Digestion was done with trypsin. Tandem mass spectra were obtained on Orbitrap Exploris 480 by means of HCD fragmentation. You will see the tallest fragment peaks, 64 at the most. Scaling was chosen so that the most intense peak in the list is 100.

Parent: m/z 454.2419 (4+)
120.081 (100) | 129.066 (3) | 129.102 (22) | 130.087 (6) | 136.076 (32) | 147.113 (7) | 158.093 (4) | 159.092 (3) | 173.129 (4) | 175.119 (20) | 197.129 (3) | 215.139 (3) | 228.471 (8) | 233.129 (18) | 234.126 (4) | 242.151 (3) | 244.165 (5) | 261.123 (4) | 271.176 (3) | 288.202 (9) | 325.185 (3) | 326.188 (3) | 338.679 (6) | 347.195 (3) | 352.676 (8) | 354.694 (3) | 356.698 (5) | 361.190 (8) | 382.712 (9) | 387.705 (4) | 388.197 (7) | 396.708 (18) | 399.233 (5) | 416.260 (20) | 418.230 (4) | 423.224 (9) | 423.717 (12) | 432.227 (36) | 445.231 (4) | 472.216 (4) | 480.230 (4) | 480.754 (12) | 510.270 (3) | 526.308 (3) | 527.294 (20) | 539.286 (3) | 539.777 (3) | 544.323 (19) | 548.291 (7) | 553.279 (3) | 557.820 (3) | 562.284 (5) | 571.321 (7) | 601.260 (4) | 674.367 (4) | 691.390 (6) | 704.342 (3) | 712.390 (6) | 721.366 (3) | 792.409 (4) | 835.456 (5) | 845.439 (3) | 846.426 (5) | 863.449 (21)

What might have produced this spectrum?
QGLREHAAPYFQQLR
Estimated confidence: secure

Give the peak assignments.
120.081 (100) [F immonium] | 129.066 (3) [none] | 129.102 (22) [none] | 130.087 (6) [none] | 136.076 (32) [Y immonium] | 147.113 (7) [none] | 158.093 (4) [a2] | 159.092 (3) [none] | 173.129 (4) [none] | 175.119 (20) [y1] | 197.129 (3) [none] | 215.139 (3) [none] | 228.471 (8) [none] | 233.129 (18) [internal PY-CO] | 234.126 (4) [none] | 242.151 (3) [internal QL] | 244.165 (5) [none] | 261.123 (4) [internal PY] | 271.176 (3) [a3] | 288.202 (9) [y2] | 325.185 (3) [none] | 326.188 (3) [none] | 338.679 (6) [none] | 347.195 (3) [none] | 352.676 (8) [b6-NH3++] | 354.694 (3) [none] | 356.698 (5) [none] | 361.190 (8) [b6++] | 382.712 (9) [none] | 387.705 (4) [b7-H2O++] | 388.197 (7) [b7-NH3++] | 396.708 (18) [b7++] | 399.233 (5) [y3-NH3] | 416.260 (20) [y3] | 418.230 (4) [none] | 423.224 (9) [b8-H2O++] | 423.717 (12) [b8-NH3++] | 432.227 (36) [b8++] | 445.231 (4) [none] | 472.216 (4) [none] | 480.230 (4) [none] | 480.754 (12) [b9++] | 510.270 (3) [none] | 526.308 (3) [y4-H2O] | 527.294 (20) [y4-NH3] | 539.286 (3) [none] | 539.777 (3) [none] | 544.323 (19) [y4] | 548.291 (7) [none] | 553.279 (3) [b10-H2O++] | 557.820 (3) [none] | 562.284 (5) [b10++] | 571.321 (7) [none] | 601.260 (4) [none] | 674.367 (4) [y5-NH3] | 691.390 (6) [y5] | 704.342 (3) [b6-NH3] | 712.390 (6) [none] | 721.366 (3) [b6] | 792.409 (4) [b7] | 835.456 (5) [a8] | 845.439 (3) [b8-H2O] | 846.426 (5) [b8-NH3] | 863.449 (21) [b8]

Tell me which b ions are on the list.
b6, b7, b8, b9 and b10.

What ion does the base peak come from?
The peak at m/z 120.081 comes from F immonium, that is, the immonium ion of phenylalanine.